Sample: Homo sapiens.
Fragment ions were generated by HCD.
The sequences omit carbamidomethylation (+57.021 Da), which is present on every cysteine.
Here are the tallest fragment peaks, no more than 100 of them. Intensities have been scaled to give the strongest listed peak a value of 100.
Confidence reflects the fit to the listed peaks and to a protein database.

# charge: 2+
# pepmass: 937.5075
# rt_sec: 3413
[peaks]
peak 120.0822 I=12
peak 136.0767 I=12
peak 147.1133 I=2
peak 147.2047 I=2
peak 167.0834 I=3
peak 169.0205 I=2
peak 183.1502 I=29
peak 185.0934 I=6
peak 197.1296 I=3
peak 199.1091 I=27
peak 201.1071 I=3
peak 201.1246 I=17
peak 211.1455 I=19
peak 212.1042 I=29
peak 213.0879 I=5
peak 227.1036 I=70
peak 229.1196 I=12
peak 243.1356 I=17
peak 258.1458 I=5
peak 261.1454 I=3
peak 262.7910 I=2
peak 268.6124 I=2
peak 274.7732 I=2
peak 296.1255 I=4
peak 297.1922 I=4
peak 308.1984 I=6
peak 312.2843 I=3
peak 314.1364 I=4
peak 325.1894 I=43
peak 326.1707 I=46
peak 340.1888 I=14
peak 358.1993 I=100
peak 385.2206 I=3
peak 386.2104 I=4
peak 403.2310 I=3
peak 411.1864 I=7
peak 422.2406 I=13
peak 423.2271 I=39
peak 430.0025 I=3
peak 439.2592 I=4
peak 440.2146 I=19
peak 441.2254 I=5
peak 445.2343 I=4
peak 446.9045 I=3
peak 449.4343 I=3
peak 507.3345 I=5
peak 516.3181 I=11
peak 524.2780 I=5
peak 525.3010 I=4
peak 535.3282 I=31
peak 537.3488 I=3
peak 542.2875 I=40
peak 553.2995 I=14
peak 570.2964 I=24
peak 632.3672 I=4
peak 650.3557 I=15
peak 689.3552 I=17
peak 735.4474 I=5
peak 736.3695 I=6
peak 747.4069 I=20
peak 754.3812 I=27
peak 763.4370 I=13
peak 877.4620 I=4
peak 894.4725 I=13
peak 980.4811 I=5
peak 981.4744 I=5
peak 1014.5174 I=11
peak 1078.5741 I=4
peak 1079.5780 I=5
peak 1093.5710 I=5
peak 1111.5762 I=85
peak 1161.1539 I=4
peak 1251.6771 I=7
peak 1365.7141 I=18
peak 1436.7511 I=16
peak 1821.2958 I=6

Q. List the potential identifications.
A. DIPIPNLPPLDFPSPEL - very strong

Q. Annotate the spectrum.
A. {"imm F": 120.0822, "a2+": 201.1246, "b2+": 229.1196, "y2-H2O+": 243.1356, "y2+": 261.1454, "int(SPE-H2O)": 296.1255, "int(PIP)": 308.1984, "int(SPE)": 314.1364, "int(IPN)": 325.1894, "b3+": 326.1707, "y3-H2O+": 340.1888, "y3+": 358.1993, "int(PIPN)": 422.2406, "int(PPLD)": 423.2271, "b4+": 439.2592, "y4+": 445.2343, "y5-H2O+": 524.2780, "int(PIPNL)": 535.3282, "y5+": 542.2875, "int(PPLDF)": 570.2964, "b6+": 650.3557, "y6+": 689.3552, "a7+": 735.4474, "b7+": 763.4370, "y9+": 1014.5174, "y10-H2O+": 1093.5710, "y10+": 1111.5762}

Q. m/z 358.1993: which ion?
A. The ion observed at m/z 358.1993 is y3+. It represents the last 3 residues (PEL), charge 1+.

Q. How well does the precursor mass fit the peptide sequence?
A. Calculation gives m/z 937.5009, hence an error of +7.0 ppm.

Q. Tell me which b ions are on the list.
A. b2, b3, b4, b6 and b7.

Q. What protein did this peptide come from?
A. Nuclear receptor-binding factor 2 (NRBF2, Q96F24), residues 255 to 271.